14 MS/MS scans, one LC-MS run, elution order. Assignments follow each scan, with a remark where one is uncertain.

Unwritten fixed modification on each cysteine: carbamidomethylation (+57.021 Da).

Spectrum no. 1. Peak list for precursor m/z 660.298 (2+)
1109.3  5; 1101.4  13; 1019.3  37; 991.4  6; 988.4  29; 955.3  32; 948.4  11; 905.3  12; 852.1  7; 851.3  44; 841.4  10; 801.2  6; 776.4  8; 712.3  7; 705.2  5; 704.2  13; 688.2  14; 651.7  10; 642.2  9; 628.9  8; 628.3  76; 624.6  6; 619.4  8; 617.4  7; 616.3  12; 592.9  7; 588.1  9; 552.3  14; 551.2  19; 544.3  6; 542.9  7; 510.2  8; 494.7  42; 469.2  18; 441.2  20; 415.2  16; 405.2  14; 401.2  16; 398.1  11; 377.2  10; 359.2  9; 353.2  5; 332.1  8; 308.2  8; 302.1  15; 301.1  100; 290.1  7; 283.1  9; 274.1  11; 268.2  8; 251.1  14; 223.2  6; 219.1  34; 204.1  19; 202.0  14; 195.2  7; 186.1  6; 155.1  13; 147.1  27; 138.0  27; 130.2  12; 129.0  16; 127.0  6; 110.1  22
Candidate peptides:
1. SMLHFCENPGK (confidence 0.65)
2. AM[+15.9949]LHFCENPGK (confidence 0.20)
Observed mass: 1318.581 Da
What each peak is (top candidate):
110.1	imm(H)
129.0	y1-H2O
147.1	y1
186.1	y2-H2O
202.0	b2-NH3
204.1	y2
219.1	b2
283.1	y3-H2O
301.1	y3
332.1	b3
398.1	y4-NH3
415.2	y4
441.2	a4
469.2	b4
494.7	y8^2
510.2	b8^2
544.3	y5
551.2	y9^2
616.3	b5
704.2	y6
705.2	y6 M+1
776.4	b6
851.3	y7
852.1	y7 M+1
905.3	b7
988.4	y8
991.4	a8
1019.3	b8
1101.4	y9

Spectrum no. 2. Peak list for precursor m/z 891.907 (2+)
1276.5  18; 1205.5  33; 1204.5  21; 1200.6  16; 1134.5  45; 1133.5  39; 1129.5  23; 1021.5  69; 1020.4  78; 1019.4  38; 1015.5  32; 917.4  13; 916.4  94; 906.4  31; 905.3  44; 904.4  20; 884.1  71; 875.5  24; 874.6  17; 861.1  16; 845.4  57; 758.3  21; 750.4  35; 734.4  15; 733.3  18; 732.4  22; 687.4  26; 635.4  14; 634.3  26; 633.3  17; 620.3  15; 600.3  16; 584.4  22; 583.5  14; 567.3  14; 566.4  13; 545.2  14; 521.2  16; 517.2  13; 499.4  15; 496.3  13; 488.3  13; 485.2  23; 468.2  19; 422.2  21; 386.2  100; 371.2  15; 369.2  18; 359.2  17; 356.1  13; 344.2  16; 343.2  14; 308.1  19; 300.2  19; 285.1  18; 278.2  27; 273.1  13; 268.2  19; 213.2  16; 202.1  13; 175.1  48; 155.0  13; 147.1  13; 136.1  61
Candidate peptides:
1. SGYNSAALNGDMNQ[+0.9840]ALR (confidence 0.50)
2. SGYNSAALN[+0.9840]GDMNQALR (confidence 0.40)
3. SGYNSAALNGDMN[+0.9840]QALR (confidence 0.05)
Observed mass: 1781.799 Da
What each peak is (top candidate):
136.1	imm(Y)
175.1	y1
308.1	b3
359.2	y3
422.2	b4
488.3	y4
584.4	y5-H2O
633.3	b7-H2O
634.3	b7-NH3
635.4	b7-NH3 M+1
905.3	y8
906.4	y8 M+1
1019.4	y9

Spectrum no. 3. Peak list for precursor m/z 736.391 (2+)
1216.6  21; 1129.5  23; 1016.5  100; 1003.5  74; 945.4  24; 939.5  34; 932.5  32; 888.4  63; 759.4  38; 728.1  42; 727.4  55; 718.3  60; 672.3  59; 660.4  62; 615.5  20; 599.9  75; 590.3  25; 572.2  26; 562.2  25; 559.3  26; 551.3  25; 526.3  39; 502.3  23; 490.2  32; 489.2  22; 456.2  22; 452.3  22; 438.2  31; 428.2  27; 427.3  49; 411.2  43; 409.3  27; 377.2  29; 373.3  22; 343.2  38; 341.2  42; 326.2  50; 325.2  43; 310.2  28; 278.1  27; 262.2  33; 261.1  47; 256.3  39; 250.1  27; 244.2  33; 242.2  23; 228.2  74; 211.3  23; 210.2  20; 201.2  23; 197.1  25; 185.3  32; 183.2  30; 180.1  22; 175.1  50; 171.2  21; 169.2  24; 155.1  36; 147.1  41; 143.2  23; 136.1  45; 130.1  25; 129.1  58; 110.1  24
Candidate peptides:
1. PGTSIQEVTGEVVR (confidence 0.99)
Observed mass: 1470.767 Da
What each peak is:
155.1	b2
175.1	y1
228.2	a3
256.3	b3 or y2-H2O
325.2	b4-H2O
343.2	b4
373.3	y3
438.2	b5-H2O
456.2	b5
502.3	y4
559.3	y5
660.4	y6
727.4	prec-H2O^2
759.4	y7
888.4	y8
1016.5	y9
1129.5	y10
1216.6	y11

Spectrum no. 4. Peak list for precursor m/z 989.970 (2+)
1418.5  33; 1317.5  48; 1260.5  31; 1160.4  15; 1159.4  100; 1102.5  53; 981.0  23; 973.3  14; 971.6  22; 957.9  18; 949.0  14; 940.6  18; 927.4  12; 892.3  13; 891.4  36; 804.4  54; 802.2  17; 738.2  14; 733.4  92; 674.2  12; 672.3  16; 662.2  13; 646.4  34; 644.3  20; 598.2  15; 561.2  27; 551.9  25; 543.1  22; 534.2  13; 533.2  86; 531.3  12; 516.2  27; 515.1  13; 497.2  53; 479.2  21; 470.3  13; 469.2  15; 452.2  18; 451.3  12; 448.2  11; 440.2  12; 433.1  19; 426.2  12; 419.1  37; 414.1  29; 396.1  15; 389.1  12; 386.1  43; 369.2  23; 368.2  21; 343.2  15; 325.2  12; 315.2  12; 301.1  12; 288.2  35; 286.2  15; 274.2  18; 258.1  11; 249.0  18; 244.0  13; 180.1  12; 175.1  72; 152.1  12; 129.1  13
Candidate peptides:
1. GAN[+0.9840]GLM[+15.9949]TGTGNPSASINMIR (confidence 0.98)
Observed mass: 1977.925 Da
What each peak is:
129.1	b2
175.1	y1
244.0	b3
288.2	y2
301.1	b4
386.1	a5
396.1	b5-H2O
414.1	b5
419.1	y3
515.1	y4-H2O
516.2	y4-NH3
533.2	y4
534.2	y4 M+1
543.1	b6-H2O
551.9	y10^2
561.2	b6
644.3	b7-H2O
646.4	y5
662.2	b7
733.4	y6
802.2	b9-H2O
804.4	y7
891.4	y8
892.3	y8 M+1
973.3	b11-H2O
981.0	prec-H2O^2
1102.5	y10
1159.4	y11
1160.4	y11 M+1
1260.5	y12
1317.5	y13
1418.5	y14

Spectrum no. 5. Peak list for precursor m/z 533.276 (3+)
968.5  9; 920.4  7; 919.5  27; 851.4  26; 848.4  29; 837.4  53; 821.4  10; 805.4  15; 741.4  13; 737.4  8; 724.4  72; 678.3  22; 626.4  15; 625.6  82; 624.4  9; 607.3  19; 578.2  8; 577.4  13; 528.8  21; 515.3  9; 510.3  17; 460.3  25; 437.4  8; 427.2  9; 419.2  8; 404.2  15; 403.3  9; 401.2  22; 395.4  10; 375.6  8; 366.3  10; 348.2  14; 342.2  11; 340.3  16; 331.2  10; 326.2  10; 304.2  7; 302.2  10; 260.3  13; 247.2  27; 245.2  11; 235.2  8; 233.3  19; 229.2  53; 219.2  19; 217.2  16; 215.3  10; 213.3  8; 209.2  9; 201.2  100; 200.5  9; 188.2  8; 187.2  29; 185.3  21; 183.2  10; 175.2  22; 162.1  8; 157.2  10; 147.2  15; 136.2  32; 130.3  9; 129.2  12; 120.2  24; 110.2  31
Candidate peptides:
1. [+26.0157]-YGTPPHAGLAFGLDR (confidence 0.85)
Observed mass: 1596.806 Da
What each peak is:
110.2	imm(H)
120.2	imm(F)
136.2	imm(Y)
162.1	a1
175.2	y1
219.2	a2
229.2	b2-H2O
247.2	b2
304.2	y5^2
348.2	b3
375.6	b7^2
395.4	b8-H2O^2
403.3	y3
404.2	b8^2
427.2	b4-H2O
460.3	y4 or y9^2
528.8	y10^2
577.4	y11^2
607.3	y5
625.6	y12^2
678.3	y6
848.4	y8
919.5	y9

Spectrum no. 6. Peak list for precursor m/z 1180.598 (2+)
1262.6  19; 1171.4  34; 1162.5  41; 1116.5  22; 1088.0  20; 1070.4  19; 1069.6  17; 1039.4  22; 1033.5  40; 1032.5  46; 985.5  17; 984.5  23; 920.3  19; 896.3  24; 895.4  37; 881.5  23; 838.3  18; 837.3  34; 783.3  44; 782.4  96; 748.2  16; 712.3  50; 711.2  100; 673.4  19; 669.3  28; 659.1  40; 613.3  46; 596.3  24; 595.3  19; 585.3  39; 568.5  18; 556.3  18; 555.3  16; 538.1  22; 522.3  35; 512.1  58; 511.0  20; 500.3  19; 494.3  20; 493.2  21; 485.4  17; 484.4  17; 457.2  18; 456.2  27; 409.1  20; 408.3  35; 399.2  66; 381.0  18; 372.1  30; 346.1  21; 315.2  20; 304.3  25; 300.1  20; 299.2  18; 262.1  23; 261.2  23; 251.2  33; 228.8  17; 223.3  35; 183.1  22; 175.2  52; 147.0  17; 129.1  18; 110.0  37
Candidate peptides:
1. KGEQGISHFITEHIAPFYER with an M+1 precursor (confidence 0.99)
Observed mass: 2359.181 Da (M+1 peak)
What each peak is:
110.0	imm(H)
175.2	y1
304.3	y2
315.2	b3
500.3	b5
585.3	a6
595.3	b6-H2O
596.3	b6-NH3 or y4-H2O
613.3	b6
711.2	y5
712.3	y5 M+1
782.4	y6
783.3	y6 M+1
837.3	b8
838.3	b8 M+1
895.4	y7
896.3	y7 M+1
984.5	b9
985.5	b9 M+1
1032.5	y8
1069.6	a10
1171.4	prec-H2O^2
1262.6	y10

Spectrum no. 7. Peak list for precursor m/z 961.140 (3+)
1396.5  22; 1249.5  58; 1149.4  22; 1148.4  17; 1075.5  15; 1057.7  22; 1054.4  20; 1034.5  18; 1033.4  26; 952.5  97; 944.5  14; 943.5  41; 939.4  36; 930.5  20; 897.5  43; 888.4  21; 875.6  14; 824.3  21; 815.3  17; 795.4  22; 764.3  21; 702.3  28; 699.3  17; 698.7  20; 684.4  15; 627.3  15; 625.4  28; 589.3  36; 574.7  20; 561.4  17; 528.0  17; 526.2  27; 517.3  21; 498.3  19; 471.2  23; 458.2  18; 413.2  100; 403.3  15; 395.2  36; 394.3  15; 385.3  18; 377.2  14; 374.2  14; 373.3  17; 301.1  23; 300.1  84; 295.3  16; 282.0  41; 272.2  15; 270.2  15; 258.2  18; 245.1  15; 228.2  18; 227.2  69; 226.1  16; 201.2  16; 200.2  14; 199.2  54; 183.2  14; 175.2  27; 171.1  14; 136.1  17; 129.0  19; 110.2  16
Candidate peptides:
1. ISATKSNAM[+15.9949]LALSVSDSGPGISTEEQNR with an M+2 precursor (confidence 0.30)
2. ISATKSNAM[+15.9949]LALSVSDSGPGISTEEQN[+0.9840]R with an M+1 precursor (confidence 0.05)
Observed mass: 2880.398 Da (M+2 peak)
What each peak is (top candidate):
175.2	y1
201.2	b2
272.2	b3
373.3	b4
517.3	b10^2 or y9^2
684.4	b7-H2O
702.3	b7 or b14^2
875.6	b18^2
888.4	y17^2
943.5	b20-H2O^2
952.5	b20^2
1033.4	y9 or b10
1054.4	y20^2

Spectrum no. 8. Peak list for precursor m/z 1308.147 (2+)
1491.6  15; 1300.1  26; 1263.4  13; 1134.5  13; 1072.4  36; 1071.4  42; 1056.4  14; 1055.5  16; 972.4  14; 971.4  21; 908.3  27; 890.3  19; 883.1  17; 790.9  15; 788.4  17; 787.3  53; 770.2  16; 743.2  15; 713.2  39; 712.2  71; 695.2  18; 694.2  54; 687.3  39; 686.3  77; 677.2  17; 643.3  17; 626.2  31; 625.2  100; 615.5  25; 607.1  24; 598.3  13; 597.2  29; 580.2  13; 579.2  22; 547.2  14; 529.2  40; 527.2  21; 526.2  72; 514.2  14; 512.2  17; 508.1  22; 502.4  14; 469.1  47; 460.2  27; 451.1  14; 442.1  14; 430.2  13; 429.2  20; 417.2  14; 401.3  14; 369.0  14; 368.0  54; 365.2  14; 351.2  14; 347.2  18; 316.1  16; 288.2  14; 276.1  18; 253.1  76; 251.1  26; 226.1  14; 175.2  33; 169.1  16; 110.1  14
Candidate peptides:
1. DHDTGVSPVFAGGVEYAVTRD[-18.0106]IATR (confidence 0.35)
2. DHDTGVSPVFAGGVEYAVT[-18.0106]RDIATR (confidence 0.25)
3. DHDTGVSPVFAGGVE[-18.0106]YAVTRDIATR (confidence 0.15)
Observed mass: 2614.279 Da
What each peak is (top candidate):
110.1	imm(H)
175.2	y1
253.1	b2
276.1	y2
347.2	y3
368.0	b3
369.0	b3 M+1
451.1	b4-H2O
460.2	y4
469.1	b4
508.1	b5-H2O
526.2	b5
527.2	b5 M+1
597.2	a6
607.1	b6-H2O
625.2	b6
626.2	b6 M+1
694.2	b7-H2O
695.2	b7-H2O M+1
712.2	b7
713.2	b7 M+1
890.3	b9-H2O
908.3	b9
1055.5	b10

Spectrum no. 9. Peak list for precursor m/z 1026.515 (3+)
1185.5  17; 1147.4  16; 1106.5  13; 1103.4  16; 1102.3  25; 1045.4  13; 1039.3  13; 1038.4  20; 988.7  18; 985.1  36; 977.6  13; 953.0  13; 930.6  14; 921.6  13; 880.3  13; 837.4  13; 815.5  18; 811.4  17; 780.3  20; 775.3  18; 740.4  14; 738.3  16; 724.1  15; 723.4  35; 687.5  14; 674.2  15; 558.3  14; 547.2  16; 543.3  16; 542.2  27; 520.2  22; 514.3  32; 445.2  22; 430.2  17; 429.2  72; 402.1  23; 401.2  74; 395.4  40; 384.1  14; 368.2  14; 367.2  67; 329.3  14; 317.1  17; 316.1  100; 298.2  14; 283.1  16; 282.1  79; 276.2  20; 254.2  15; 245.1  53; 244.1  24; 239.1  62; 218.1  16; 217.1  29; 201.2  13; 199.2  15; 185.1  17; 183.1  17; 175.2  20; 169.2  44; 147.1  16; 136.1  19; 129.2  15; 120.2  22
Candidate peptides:
1. THQPFGLLHGGASAALAETLGSM[+15.9949]AGYLMTR with an M+3 precursor (confidence 0.99)
Observed mass: 3076.523 Da (M+3 peak)
What each peak is:
136.1	imm(Y)
175.2	y1 or b3-H2O^2
239.1	b2
276.2	y2
367.2	b3
368.2	b3 M+1
520.2	y4
723.4	b15^2
740.4	y6
811.4	y7
815.5	y15^2 or b17^2
880.3	b18^2
921.6	b19-H2O^2 or y18-NH3^2
930.6	b19^2
985.1	y20-H2O^2
1045.4	y9

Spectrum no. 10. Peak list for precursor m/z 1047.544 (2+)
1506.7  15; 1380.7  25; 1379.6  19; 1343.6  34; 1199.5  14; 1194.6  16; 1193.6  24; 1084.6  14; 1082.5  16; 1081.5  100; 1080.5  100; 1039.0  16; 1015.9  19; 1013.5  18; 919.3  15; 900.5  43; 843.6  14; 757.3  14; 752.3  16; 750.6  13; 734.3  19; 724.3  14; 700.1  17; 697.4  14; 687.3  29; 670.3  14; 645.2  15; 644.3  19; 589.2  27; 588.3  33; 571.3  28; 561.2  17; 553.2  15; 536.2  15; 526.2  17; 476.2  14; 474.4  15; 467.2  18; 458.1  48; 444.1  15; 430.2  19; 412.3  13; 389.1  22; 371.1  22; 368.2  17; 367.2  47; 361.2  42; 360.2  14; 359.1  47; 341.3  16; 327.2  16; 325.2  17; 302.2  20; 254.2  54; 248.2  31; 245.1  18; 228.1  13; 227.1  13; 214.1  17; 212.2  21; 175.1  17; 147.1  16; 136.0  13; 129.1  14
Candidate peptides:
1. GPMSTLYGSDAIGGVVNIITK with an M+1 precursor (confidence 0.90)
Observed mass: 2093.073 Da (M+1 peak)
What each peak is:
129.1	y1-H2O
136.0	imm(Y)
147.1	y1
248.2	y2
361.2	y3
474.4	y4
571.3	y5-NH3
588.3	y5
670.3	y6-NH3
687.3	y6
843.6	y8
900.5	y9
1013.5	y10
1080.5	b11
1084.6	y11
1193.6	b12
1194.6	b12 M+1
1199.5	y12
1343.6	y14
1506.7	y15

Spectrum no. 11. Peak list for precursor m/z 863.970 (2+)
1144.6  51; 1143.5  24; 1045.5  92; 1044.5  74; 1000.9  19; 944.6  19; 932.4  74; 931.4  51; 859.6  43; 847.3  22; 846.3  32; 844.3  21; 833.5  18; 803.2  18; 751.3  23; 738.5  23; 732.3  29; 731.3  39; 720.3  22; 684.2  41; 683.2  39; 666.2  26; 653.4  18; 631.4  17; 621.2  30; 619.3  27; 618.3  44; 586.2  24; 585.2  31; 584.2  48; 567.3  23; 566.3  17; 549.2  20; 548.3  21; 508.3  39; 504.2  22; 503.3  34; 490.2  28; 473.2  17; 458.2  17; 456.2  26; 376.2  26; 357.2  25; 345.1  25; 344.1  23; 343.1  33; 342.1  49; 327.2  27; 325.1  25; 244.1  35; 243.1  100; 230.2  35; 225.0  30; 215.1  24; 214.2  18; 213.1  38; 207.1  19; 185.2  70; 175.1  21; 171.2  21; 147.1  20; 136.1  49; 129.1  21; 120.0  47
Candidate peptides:
1. [+42.0106]-EAVNQVISLLDSGALR (confidence 0.85)
Observed mass: 1725.925 Da
What each peak is:
175.1	y1
215.1	a2
225.0	b2-H2O
243.1	b2
342.1	b3
456.2	b4
503.3	y5
566.3	b5-H2O
567.3	b5-NH3
584.2	b5
618.3	y6
666.2	b6-NH3
683.2	b6
731.3	y7
844.3	y8
931.4	y9
1044.5	y10
1143.5	y11

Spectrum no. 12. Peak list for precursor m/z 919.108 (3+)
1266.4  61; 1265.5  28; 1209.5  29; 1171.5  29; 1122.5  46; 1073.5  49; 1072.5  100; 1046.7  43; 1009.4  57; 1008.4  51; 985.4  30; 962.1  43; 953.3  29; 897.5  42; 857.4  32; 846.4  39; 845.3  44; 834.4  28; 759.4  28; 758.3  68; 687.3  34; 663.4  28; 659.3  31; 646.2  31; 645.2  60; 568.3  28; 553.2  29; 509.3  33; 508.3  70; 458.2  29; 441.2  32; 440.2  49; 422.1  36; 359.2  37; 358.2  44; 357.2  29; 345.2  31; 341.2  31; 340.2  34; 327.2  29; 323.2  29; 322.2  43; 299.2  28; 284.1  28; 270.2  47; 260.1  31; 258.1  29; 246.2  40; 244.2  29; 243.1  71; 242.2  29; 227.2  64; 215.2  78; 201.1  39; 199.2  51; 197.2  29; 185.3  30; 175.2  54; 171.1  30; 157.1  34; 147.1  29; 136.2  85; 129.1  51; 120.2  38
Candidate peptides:
1. LEDTGM[+15.9949]GLQMQEYAVSQVLHWFR with an M+1 precursor (confidence 0.95)
Observed mass: 2754.302 Da (M+1 peak)
What each peak is:
120.2	imm(F)
136.2	imm(Y)
157.1	y1-H2O
175.2	y1
215.2	a2
243.1	b2
322.2	y2
358.2	b3
508.3	y3
645.2	y4
646.2	y4 M+1
663.4	b6
758.3	y5
759.4	y5 M+1
857.4	y6
897.5	y14^2
985.4	y7
1046.7	y17^2
1072.5	y8
1073.5	y8 M+1
1171.5	y9

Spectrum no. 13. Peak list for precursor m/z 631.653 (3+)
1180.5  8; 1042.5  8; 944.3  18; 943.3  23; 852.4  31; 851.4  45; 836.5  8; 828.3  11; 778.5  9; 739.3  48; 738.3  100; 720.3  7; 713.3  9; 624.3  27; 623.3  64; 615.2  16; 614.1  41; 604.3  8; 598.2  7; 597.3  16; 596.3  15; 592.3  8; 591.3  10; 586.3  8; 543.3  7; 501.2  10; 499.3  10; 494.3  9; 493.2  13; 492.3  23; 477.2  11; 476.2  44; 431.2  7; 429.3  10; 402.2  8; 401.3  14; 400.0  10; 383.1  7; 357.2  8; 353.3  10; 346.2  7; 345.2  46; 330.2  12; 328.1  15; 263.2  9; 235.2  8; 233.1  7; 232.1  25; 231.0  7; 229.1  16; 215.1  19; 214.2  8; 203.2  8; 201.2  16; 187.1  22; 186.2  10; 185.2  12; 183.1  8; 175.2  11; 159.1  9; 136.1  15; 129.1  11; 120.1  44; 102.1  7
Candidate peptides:
1. LTN[+0.9840]ANVVDDVIDFMLGR (confidence 0.95)
Observed mass: 1891.937 Da
What each peak is:
120.1	imm(F)
175.2	y1
187.1	a2
215.1	b2
232.1	y2
328.1	y3-NH3
330.2	b3
345.2	y3
357.2	b7^2
383.1	b4-H2O
401.3	b4
476.2	y4
477.2	y4 M+1
586.3	a6
596.3	b6-H2O
597.3	b6-NH3
598.2	b6-NH3 M+1
614.1	b6
615.2	b6 M+1
623.3	y5
624.3	y5 M+1
713.3	b7
720.3	y6-H2O
738.3	y6
739.3	y6 M+1
828.3	b8
851.4	y7
852.4	y7 M+1
943.3	b9
1042.5	b10
1180.5	y10

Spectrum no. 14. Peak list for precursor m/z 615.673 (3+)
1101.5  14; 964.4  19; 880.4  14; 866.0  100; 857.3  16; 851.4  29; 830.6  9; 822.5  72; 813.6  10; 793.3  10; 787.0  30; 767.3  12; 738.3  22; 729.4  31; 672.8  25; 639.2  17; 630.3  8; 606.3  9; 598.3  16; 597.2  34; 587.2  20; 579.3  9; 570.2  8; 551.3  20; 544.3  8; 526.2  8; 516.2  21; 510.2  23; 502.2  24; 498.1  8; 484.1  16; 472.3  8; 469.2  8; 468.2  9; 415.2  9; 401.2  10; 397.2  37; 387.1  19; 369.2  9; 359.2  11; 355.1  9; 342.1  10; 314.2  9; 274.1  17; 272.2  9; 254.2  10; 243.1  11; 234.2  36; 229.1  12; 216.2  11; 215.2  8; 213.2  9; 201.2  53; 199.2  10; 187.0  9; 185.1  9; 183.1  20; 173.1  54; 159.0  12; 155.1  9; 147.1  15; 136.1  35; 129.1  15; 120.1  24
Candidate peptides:
1. LDTATVASLGQALDVLEK with an M+1 precursor (confidence 0.55)
Observed mass: 1843.997 Da (M+1 peak)
What each peak is:
129.1	y1-H2O
147.1	y1
201.2	a2 or b4^2
229.1	b2
401.2	b4
484.1	b5-H2O
502.2	b5
587.2	y11^2
866.0	y17^2

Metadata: Digest: trypsin. Spectra were acquired on Orbitrap Fusion Lumos. MS2 resolution: low (0.5 m/z tolerance).